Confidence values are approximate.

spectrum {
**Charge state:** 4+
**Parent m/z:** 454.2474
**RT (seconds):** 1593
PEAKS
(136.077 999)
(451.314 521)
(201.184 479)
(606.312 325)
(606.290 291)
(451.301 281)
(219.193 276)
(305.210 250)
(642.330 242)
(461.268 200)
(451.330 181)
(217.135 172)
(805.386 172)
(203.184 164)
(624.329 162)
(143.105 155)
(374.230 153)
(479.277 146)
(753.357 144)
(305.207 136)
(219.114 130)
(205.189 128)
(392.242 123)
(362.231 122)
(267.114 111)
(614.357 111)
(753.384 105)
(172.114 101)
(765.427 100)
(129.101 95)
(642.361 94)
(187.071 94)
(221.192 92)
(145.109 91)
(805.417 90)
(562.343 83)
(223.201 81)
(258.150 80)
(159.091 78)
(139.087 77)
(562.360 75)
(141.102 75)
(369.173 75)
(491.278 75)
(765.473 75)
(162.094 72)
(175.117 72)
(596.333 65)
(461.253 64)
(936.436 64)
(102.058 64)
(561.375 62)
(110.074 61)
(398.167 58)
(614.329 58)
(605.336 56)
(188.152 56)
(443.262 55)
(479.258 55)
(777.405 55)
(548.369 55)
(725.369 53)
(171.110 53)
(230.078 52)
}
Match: [+304.2054]-SSYYMIGEQK[+304.2054]
ID confidence: 0.90
PTMs: an iTRAQ 8-plex tag on the N-terminus and an iTRAQ 8-plex tag on K10; Theoretical neutral mass: 1812.9541 Da; Precursor mass error: +3.5 ppm; From protein: Nicotinamide N-methyltransferase (NNMT, A0ABI7ZDY4); Organism: Felis catus; Order not fixed by the main ion series: G7-Q9
Fragment ions: immonium Y at 136.08, y1 at 451.31, cleaved tag at 305.21, b3 at 642.33, b2-H2O at 461.27, b3-H2O at 624.33, b2 at 479.28, b1 at 392.24, a3 at 614.36, y4 at 765.43, b4 at 805.42, y2-NH3 at 562.34, b5 at 936.44, a4 at 777.41

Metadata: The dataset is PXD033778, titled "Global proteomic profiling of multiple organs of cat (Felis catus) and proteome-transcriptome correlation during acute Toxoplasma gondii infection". The sample material stems from Felis catus. Conditions of this sample: time: 7 days post-infection. Digested with trypsin. MS/MS acquired on TripleTOF 5600.